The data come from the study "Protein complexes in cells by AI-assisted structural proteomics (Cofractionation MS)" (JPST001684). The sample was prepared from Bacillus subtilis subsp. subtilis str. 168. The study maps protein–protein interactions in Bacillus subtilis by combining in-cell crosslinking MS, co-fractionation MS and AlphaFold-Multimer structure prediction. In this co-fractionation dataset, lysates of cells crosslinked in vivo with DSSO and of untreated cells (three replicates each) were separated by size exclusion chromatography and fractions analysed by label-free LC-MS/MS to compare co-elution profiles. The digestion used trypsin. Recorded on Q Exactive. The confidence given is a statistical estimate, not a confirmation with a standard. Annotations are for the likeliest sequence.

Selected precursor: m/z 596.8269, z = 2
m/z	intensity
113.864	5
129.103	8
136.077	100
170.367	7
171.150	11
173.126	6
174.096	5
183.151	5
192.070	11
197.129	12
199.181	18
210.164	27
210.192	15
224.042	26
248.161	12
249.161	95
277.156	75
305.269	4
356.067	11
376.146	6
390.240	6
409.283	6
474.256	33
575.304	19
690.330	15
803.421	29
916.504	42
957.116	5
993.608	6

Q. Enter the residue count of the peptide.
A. 10 residues in total.

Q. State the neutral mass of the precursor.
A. Take the m/z, subtract 1.00728, multiply what remains by 2, and you get 1191.639 Da.

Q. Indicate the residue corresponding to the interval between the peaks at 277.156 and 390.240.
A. A gap of 113.084 fits leucine or isoleucine (L/I), residue mass 113.084.

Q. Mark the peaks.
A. y2 +TK at 248.161, y4 +PE at 474.256, y5 +T at 575.304, y6 +D at 690.330, y7 +I at 803.421, y8 +L at 916.504, b2 +YL at 277.156, b3 +L at 390.240, y1-H2O at 129.103, a2 at 249.161, imm. Y at 136.077

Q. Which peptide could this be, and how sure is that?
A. YLLIDTPETK
Confidence in the match: 99%

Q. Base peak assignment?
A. m/z: 136.077 | Ion: imm. Y | Description: the immonium ion of tyrosine